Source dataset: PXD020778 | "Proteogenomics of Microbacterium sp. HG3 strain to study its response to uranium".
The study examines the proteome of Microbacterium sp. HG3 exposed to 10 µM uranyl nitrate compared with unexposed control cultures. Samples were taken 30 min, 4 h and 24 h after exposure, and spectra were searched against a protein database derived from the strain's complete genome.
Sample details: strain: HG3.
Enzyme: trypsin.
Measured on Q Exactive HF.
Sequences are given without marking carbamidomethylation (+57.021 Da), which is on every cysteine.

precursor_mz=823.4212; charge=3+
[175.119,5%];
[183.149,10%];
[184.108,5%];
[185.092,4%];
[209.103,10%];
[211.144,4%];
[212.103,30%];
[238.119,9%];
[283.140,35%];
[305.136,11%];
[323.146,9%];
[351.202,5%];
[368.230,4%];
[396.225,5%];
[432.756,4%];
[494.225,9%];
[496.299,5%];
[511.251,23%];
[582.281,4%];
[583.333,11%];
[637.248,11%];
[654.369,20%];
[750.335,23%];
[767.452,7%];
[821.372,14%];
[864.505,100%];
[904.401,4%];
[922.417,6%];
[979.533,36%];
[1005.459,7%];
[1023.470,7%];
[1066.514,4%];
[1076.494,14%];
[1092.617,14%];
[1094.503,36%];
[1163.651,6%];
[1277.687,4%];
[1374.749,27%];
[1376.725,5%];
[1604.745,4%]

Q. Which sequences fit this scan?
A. HANPCGIATTAPNALDPIASAHLR 99%

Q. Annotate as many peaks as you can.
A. y1 175.119, y4 496.299, y5 583.333, y6 654.369, y7 767.452, y8 864.505, y8++ 432.756, y9 979.533, y10 1092.617, y11 1163.651, y12 1277.687, y13 1374.749, b2 209.103, b3 323.146, b6 637.248, b7 750.335, b8 821.372, b9 922.417, b10 1023.470, b11 1094.503, b16 1604.745, b3-H2O 305.136, b10-H2O 1005.459, b11-H2O 1076.494, a11 1066.514, internal-PI-CO 183.149, internal-NP-CO 184.108, internal-PI 211.144, internal-NP 212.103, internal-ANP 283.140, internal-PNAL 396.225, internal-PNALD 511.251

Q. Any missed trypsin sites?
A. None were missed.

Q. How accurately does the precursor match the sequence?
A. Error +1.1 ppm vs. calculated m/z 823.4203.

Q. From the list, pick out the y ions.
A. y1, y4, y5, y6, y7, y8, y9, y10, y11, y12 and y13.

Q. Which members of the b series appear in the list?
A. b2, b3, b6, b7, b8, b9, b10, b11 and b16.